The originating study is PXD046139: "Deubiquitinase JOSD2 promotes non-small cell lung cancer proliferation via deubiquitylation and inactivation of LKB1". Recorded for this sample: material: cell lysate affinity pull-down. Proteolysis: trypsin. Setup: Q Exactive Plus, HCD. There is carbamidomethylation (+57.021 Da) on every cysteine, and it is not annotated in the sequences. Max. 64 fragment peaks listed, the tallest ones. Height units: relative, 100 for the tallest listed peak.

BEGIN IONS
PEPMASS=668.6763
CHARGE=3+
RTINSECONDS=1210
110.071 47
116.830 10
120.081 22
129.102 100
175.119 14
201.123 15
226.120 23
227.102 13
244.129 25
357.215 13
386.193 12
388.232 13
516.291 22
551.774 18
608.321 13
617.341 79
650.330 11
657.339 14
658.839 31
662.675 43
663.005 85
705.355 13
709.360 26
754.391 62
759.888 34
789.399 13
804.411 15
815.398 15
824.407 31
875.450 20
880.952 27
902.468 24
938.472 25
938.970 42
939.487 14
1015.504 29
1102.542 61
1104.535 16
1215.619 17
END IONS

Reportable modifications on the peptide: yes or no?
No, none.

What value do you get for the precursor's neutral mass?
2003.007 Da, which is the difference m/z − 1.00728 multiplied by 3.

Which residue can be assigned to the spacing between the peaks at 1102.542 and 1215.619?
That is a gap of 113.077, so it matches leucine or isoleucine (L/I) (residue mass 113.084).

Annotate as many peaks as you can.
175.12 (y1+ +R) | 388.23 (y3+ +VN) | 516.29 (y4+ +Q) | 617.34 (y5+ +T) | 754.39 (y6+ +H) | 1015.50 (y8+ +NF) | 1102.54 (y9+ +S) | 551.77 (y9++) | 1215.62 (y10+ +I) | 608.32 (y10++) | 658.84 (y11++ +T) | 709.36 (y12++ +T) | 759.89 (y13++ +T) | 824.41 (y14++ +E) | 880.95 (y15++ +I) | 938.47 (y16++ +D) | 244.13 (b2+ +KD) | 357.22 (b3+ +I) | 789.40 (b7+) | 902.47 (b8+ +I) | 650.33 (y11-NH3++) | 815.40 (y14-H2O++) | 226.12 (b2-H2O+) | 227.10 (b2-NH3+) | 386.19 (b7-H2O++) | 662.68 (parent-H2O+++) | 663.01 (parent-NH3+++) | 201.12 (int IS) | 110.07 (immonium H) | 120.08 (immonium F) | 938.97 (y16++ isotope)

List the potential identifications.
KDIETTTISNFHTQVNR (prob. 0.99)

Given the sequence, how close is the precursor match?
Calculated m/z 668.6763 implies an error of -0.1 ppm.

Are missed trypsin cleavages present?
Yes; the enzyme missed 1, after K1.